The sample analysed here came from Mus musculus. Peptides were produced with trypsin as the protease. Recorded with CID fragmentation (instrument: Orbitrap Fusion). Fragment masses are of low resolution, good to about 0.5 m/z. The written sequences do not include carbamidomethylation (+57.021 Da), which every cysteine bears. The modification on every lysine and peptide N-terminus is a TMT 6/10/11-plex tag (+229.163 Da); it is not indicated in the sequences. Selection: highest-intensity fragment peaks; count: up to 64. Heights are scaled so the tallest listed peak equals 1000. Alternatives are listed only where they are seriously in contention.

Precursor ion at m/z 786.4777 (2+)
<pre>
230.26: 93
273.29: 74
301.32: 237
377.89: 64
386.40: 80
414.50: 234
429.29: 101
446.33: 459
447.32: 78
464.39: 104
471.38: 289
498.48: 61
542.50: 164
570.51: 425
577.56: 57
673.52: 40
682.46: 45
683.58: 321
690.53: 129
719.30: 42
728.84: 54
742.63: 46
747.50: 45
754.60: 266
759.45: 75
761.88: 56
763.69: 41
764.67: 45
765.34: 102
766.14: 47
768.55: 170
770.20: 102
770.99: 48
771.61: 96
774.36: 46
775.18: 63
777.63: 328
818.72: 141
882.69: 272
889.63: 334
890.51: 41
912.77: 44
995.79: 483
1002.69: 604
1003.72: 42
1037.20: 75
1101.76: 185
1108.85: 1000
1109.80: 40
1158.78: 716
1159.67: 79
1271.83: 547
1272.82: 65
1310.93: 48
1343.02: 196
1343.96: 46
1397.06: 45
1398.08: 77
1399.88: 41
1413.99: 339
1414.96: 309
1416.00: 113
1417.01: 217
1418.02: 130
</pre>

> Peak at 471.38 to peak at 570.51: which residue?
The spacing comes out at 99.13. That corresponds to valine (V), residue mass 99.07.

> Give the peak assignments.
y7 889.63; y8 +L 1002.69; y9 +V 1101.76; y10 +G 1158.78; y11 +L 1271.83; b1 +A 301.32; b2 +L 414.50; b3 +G 471.38; b4 +V 570.51; b5 +L 683.58; b10 1310.93; b11 +S 1398.08; a1 273.29; a2 386.40; a4 542.50; a6 742.63; p-H2O^2 777.63; y7+i 890.51; y8+i 1003.72; y10+i 1159.67; y11+i 1272.82

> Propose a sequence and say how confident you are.
ALGVLSQLIWSR
Est. probability: 99%

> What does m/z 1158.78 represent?
Peak m/z 1158.78 -> y10: the last 10 residues (GVLSQLIWSR), charge 1+.

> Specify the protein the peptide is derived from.
Citrate synthase (Csl, Q80X68), residues 429 to 440.

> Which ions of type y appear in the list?
y7, y8, y9, y10 and y11.

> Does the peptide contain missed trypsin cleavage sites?
Count: 0.